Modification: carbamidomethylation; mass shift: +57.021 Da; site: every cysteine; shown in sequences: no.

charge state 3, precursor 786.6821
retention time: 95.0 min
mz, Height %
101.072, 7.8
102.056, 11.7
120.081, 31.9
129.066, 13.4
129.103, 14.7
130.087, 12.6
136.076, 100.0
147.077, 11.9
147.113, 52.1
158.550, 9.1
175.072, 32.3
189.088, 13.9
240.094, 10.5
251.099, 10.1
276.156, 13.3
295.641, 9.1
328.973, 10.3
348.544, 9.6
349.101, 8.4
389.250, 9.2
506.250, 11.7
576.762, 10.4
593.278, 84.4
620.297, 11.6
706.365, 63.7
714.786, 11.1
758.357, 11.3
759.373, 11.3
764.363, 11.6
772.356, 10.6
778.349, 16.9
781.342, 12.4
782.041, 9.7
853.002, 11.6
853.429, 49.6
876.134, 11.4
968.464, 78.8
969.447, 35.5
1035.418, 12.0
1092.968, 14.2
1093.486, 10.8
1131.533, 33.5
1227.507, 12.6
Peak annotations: 136.076 -> imm Y; 593.278 -> y5; 968.464 -> y8; 706.365 -> y6; 147.113 -> y1; 853.429 -> y7; 1131.533 -> y9; 175.072 -> b2; 120.081 -> imm F; 129.103 -> y1-H2O; 189.088 -> int. ST; 276.156 -> y2; 1227.507 -> b13; 130.087 -> y1-NH3; 1035.418 -> b11-H2O; 147.077 -> a2; 102.056 -> imm E; 506.250 -> y4; 764.363 -> b8; 620.297 -> b6
Sequence: SSTSTRSGSSDSSYDFLSTEEK
Reliability: near certain
Lower-ranked matches: none in contention
Mods: none
Share of listed intensity explained: 71%
Bonds covered: 11 of 21
Precursor neutral mass: 2357.024 Da

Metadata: The material is from Homo sapiens. Recorded for this sample: material: colorectal tissue, microdissected cells (FFPE); clinical group: adenoma. Spectra were acquired by HCD fragmentation.